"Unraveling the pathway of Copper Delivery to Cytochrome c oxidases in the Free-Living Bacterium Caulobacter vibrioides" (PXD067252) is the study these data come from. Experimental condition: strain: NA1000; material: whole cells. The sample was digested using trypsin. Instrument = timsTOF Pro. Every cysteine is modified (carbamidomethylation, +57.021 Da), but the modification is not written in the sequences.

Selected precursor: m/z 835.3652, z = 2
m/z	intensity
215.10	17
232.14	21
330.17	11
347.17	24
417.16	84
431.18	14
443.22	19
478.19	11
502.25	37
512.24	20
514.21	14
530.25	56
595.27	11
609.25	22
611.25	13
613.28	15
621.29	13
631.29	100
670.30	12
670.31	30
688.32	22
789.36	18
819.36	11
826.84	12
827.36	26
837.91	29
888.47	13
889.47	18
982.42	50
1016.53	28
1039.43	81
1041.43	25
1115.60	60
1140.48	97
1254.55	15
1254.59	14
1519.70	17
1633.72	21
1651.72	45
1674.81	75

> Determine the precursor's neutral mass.
1668.716 Da, calculated as (m/z − 1.00728) × 2.

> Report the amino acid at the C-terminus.
Arginine (R)

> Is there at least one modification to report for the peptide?
Negative.

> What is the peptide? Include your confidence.
DVSDLTGFPEMMDGR (confidence 98%)

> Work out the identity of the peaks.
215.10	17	b2
232.14	21	y2
330.17	11	DLT internal
347.17	24	y3
417.16	84	b4
431.18	14	?
443.22	19	?
478.19	11	?
502.25	37	a5
512.24	20	b5-H2O
514.21	14	?
530.25	56	b5
595.27	11	?
609.25	22	y5
611.25	13	?
613.28	15	b6-H2O
621.29	13	?
631.29	100	b6
670.30	12	?
670.31	30	b7-H2O
688.32	22	b7
789.36	18	?
819.36	11	?
826.84	12	precursor-NH3 2+
827.36	26	?
837.91	29	?
888.47	13	?
889.47	18	?
982.42	50	y8
1016.53	28	?
1039.43	81	y9
1041.43	25	?
1115.60	60	?
1140.48	97	y10
1254.55	15	?
1254.59	14	?
1519.70	17	?
1633.72	21	?
1651.72	45	?
1674.81	75	?

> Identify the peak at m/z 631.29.
The peak at m/z 631.29 comes from b6, that is, the first 6 residues (DVSDLT), charge 1+.

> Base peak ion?
At m/z 631.29: b6, corresponding to the first 6 residues (DVSDLT), charge 1+.